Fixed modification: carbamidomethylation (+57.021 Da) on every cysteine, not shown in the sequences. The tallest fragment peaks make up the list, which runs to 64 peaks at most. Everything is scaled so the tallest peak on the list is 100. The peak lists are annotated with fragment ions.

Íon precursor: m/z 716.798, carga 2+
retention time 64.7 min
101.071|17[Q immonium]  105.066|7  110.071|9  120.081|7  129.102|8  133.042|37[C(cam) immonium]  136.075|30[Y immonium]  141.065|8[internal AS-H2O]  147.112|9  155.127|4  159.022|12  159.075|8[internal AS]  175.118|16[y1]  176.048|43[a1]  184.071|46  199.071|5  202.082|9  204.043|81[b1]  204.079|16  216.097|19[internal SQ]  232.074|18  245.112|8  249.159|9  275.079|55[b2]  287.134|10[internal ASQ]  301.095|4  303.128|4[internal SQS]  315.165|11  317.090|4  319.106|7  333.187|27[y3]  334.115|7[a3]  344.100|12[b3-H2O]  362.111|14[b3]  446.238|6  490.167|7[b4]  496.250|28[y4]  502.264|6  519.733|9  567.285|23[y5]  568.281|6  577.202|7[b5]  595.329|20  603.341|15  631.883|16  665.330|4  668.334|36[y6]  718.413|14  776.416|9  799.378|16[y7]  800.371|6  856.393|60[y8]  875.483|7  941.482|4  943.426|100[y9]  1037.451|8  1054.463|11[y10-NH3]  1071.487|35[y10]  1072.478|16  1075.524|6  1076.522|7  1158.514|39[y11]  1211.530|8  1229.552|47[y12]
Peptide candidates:
  [+43.0058]-CASQSGMTAYGTR (99%)
Molecular formula: C55H89N19O22S2
Calculated mass: 1431.5871 Da
From protein: Calponin-2 (CNN2, Q99439)
Organism: Homo sapiens
Observed mass: 1431.581 Da

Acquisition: The biological source of the sample is Homo sapiens. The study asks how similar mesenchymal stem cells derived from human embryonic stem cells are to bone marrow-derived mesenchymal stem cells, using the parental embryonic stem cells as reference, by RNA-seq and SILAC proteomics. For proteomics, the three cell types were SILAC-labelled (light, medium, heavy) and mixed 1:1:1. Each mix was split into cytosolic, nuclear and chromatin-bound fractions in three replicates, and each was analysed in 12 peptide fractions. Sample details: material: cultured cells; method: SILAC triplex (light, medium, heavy), Q Exactive HCD DDA; mixed cell types: embryonic stem cells, embryonic stem cell-derived MSC, bone marrow-derived MSC; extract: cytosolic protein fraction; fraction: 11. The proteins had been digested by trypsin. The technique used to fragment the peptides was HCD.